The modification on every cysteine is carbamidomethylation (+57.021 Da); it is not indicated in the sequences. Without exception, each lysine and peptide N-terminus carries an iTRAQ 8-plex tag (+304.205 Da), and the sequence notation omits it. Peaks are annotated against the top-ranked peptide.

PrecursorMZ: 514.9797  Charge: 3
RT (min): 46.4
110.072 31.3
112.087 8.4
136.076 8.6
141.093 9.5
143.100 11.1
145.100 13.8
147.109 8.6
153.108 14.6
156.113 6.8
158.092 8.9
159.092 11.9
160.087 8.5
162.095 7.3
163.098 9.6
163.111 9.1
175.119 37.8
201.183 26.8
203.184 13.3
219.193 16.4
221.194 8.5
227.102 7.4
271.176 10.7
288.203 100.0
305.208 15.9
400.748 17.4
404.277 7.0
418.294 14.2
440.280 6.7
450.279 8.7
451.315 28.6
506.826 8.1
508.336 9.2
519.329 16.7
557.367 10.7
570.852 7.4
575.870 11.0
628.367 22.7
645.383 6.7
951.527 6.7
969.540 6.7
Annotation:
175.119	y1+
288.203	y2+
969.540	y8+
418.294	b1+
400.748	b4++
450.279	b5++
506.826	b6++
570.852	b7++
628.367	b8++
158.092	y1-NH3+
271.176	y2-NH3+
951.527	y8-H2O+
557.367	b2-NH3+
227.102	int(PE)
112.087	immonium R-NH3
Interpretation: LRPEVLQDLR (secure)
PTMs: only the fixed ones
Molecular formula: C61[13C]7H119N20[15N]O19
Matched intensity: 47%
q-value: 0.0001
From protein: Hippocalcin-like protein 1 (HPCAL1, P37235)
Protein's organism: Homo sapiens
Neutral mass: 1541.917 Da
Stretches of unproven order: P3-E4

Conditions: Sample: Homo sapiens. Recorded for this sample: material: uterosacral ligament connective tissue. For digestion, trypsin was used. Instrument: Q Exactive.